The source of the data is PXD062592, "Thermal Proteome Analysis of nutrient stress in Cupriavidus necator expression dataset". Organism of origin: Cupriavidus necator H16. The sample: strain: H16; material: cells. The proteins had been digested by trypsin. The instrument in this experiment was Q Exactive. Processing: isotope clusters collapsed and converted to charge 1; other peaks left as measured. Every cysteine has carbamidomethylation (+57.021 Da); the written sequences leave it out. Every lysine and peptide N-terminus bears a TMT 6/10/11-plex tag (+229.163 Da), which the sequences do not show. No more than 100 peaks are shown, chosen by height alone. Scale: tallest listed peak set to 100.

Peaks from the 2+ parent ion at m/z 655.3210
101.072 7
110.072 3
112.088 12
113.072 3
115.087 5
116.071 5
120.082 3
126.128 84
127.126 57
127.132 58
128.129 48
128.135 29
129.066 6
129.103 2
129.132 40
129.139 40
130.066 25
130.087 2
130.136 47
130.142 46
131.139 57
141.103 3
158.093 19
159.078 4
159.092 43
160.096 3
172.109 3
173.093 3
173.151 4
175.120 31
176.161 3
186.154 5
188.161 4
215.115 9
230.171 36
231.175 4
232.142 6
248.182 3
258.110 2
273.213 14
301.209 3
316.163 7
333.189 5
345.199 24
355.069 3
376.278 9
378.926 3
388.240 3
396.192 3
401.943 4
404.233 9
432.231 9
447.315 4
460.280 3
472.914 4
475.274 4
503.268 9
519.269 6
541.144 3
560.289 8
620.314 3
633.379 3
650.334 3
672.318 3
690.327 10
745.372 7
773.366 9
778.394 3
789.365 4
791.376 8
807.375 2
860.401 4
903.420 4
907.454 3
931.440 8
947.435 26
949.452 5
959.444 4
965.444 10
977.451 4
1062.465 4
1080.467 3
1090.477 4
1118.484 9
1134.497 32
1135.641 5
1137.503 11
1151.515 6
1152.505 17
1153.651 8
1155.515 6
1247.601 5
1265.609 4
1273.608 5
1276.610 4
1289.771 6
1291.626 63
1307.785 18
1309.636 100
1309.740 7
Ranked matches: unknown
Measured neutral mass: 1308.627 Da